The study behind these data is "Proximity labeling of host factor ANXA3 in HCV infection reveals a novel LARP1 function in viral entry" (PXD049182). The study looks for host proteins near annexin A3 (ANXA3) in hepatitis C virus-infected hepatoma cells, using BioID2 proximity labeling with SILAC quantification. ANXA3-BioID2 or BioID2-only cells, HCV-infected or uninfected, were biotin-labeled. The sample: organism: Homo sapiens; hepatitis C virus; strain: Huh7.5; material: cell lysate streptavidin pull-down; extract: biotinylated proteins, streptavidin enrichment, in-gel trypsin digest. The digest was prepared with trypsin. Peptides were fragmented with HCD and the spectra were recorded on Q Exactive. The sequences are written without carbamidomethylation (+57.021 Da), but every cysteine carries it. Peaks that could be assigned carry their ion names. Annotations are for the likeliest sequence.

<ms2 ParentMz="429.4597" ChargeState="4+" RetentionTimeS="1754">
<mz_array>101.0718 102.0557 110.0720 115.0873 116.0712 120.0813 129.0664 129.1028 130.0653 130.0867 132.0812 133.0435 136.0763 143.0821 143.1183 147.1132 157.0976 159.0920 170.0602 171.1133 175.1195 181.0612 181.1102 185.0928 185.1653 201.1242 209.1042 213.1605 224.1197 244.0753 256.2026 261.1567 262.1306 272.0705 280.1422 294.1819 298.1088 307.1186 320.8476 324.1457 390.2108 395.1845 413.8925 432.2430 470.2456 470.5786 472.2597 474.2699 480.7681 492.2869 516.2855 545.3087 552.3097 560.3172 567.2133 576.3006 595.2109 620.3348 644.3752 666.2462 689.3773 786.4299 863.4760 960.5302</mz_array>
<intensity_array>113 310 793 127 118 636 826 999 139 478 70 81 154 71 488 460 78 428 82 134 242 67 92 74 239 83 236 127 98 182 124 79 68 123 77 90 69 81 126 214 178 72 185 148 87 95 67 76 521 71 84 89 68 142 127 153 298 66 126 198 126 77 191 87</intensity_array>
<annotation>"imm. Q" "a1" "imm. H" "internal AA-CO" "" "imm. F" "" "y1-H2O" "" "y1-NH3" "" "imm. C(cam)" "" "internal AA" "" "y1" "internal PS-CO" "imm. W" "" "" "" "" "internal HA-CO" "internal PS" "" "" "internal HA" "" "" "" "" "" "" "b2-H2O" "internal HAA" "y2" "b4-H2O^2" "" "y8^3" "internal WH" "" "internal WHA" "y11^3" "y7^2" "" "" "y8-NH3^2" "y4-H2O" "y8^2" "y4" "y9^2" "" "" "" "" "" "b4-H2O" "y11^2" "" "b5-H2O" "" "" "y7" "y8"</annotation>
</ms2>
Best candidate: ECWHAAPSQRPTFK
Posterior probability: 0.99
Runners-up: none found
Mods: only the fixed ones
Error: +3.0 ppm
Share of listed intensity explained: 62%
Cleavages seen: 7 of 13
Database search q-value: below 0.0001
Observed mass: 1713.810 Da